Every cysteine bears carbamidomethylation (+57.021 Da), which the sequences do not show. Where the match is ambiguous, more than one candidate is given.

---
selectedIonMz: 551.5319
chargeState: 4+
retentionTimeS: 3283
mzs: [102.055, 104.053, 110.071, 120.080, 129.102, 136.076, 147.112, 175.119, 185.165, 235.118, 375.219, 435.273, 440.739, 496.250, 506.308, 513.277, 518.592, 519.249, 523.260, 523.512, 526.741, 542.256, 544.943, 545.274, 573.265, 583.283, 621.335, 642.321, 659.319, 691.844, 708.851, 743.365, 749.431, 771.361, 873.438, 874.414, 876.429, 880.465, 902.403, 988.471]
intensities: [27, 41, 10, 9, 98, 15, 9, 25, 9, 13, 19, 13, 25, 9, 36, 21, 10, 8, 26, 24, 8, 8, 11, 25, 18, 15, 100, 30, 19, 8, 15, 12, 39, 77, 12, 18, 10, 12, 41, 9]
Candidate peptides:
1. LPQEAGLSNKIDDESGAFRR | toss-up
Annotated peaks: 102.06 (Imm-E), 120.08 (Imm-F), 175.12 (y1), 523.26 (y19++++), 523.51 (y19++++ isotope), 526.74 (y9++), 583.28 (y10++), 988.47 (y18-NH3++)
Apparently also in the isolation window: RINEEEMKDAFLR/3 at m/z 550.95, with 435.27 (y3), 506.31 (y4), 513.28 (b4), 621.34 (y5), 642.32 (b5), 749.43 (y6), 771.36 (b6), 880.47 (y7), 902.40 (b7)

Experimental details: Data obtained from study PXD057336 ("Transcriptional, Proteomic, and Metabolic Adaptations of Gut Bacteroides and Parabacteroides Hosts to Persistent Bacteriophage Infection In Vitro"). Proteins were digested with trypsin. The fragmentation method was HCD, and the measurements were made on Orbitrap Exploris 480.